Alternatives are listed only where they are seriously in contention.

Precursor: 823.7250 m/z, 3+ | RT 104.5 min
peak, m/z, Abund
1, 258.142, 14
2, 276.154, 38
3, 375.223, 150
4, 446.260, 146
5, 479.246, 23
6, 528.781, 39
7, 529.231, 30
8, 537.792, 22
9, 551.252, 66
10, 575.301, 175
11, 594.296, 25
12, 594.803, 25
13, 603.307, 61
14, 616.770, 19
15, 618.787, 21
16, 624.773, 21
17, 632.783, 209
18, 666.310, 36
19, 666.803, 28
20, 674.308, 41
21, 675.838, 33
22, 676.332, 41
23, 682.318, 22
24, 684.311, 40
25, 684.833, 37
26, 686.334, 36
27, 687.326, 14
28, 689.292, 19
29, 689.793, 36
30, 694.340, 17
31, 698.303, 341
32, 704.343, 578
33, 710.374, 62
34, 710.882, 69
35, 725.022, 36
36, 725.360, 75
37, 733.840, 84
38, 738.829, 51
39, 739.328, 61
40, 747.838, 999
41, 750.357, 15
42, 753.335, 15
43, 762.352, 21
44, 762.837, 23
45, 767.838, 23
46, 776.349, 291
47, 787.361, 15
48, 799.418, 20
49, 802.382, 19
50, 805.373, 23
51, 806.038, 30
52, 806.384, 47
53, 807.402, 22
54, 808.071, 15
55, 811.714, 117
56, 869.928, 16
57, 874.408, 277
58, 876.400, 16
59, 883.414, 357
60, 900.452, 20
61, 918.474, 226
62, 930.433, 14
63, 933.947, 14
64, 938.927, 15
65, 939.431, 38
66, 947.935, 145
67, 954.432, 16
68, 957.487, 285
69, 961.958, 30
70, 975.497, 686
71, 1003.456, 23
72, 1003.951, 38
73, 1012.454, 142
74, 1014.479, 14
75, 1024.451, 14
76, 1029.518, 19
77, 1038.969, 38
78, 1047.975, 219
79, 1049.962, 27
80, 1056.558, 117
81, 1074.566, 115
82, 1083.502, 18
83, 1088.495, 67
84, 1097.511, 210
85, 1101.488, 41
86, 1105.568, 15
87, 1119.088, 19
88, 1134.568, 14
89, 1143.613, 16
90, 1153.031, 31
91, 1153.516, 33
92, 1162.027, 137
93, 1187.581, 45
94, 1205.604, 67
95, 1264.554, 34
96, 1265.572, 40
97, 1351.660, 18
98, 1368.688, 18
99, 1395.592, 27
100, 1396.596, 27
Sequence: YDHLPEQAFYMVGTIEEAVEK (99%)
Modified residues: none; Theoretical neutral mass: 2468.1570 Da; Bonds covered: 12 of 20; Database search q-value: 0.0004
What each peak is: {"b12++": 747.838, "y9+": 975.497, "y6+": 704.343, "b15++": 883.414, "b11++": 698.303, "b13++": 776.349, "y9-H2O+": 957.487, "b15-H2O++": 874.408, "y8+": 918.474, "b18++": 1047.975, "b19++": 1097.511, "b10++": 632.783, "y5+": 575.301, "y3+": 375.223, "y4+": 446.260, "b16++": 947.935, "b17++": 1012.454, "b20++": 1162.027, "y10-H2O+": 1056.558, "y10+": 1074.566, "b19-H2O++": 1088.495, "y11+": 1205.604, "b9++": 551.252, "b12-NH3++": 739.328, "y11++": 603.307, "b12-H2O++": 738.829, "b9+": 1101.488, "y10-H2O++": 528.781, "y2+": 276.154, "b17-NH3++": 1003.951, "b18-H2O++": 1038.969, "y12++": 684.833, "y6-H2O+": 686.334, "b11-NH3++": 689.793, "b10+": 1264.554, "b20-NH3++": 1153.516, "y12-H2O++": 675.838, "b20-H2O++": 1153.031, "y17-H2O++": 961.958, "b11+ iso1": 1396.596, "b11+": 1395.592, "y11-H2O++ iso1": 594.803, "y11-H2O++": 594.296, "b17-H2O++": 1003.456, "y9-H2O++": 479.246, "b13-NH3++": 767.838, "y7-H2O+": 799.418, "b11-H2O++": 689.292, "b8+": 954.432, "b16-H2O++": 938.927, "y2-H2O+": 258.142}

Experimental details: Enzymatic digestion was performed using trypsin. Instrument: LTQ Orbitrap Velos; fragmentation: CID.